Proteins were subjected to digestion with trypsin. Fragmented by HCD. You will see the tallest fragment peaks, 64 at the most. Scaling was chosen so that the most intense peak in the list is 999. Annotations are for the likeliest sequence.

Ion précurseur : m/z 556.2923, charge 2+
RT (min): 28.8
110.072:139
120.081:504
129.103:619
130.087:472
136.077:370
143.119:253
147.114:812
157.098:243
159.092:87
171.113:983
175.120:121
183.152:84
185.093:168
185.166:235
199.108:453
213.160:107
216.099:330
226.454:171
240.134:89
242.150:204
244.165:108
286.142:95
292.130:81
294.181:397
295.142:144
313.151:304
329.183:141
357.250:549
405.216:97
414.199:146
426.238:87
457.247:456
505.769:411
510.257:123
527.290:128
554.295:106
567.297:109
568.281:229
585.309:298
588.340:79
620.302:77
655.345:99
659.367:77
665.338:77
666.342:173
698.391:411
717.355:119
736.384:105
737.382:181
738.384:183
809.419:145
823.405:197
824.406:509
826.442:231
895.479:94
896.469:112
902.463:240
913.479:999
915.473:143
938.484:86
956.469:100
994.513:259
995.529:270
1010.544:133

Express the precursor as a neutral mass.
1110.570 Da; that is (m/z − 1.00728) times 2.

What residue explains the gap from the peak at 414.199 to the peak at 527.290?
The residue mass of leucine or isoleucine (L/I) is 113.084, which matches the gap of 113.091.

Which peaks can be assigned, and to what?
ion	m/z
y1+ +K	147.114
y2+ +F	294.181
y3+ +Y	457.247
y4+ +Q	585.309
y5+ +I	698.391
y6+ +Q	826.442
y7+ +S	913.479
y8+ +P	1010.544
y8++	505.769
b2+ +TP	199.108
b3+ +S	286.142
b4+ +Q	414.199
b5+ +I	527.290
b6+ +Q	655.345
y1-H2O+	129.103
y1-NH3+	130.087
y4-H2O+	567.297
y4-NH3+	568.281
y6-NH3+	809.419
y6-NH3++	405.216
y7-H2O+	895.479
y7-NH3+	896.469
b5-NH3+	510.257
a2+	171.113
int. PS-CO	157.098
int. PS	185.093
int. SQ	216.099
int. QI	242.150
int. QY	292.130
int. PSQ-H2O	295.142
int. PSQ	313.151
int. SQI	329.183
int. PSQI	426.238
int. PSQIQ	554.295
immonium F	120.081
immonium Y	136.077

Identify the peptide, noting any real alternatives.
TPSQIQYFK - 0.99

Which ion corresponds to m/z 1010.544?
Peak at m/z 1010.544, assigned y8+: the last 8 residues (PSQIQYFK), charge 1+.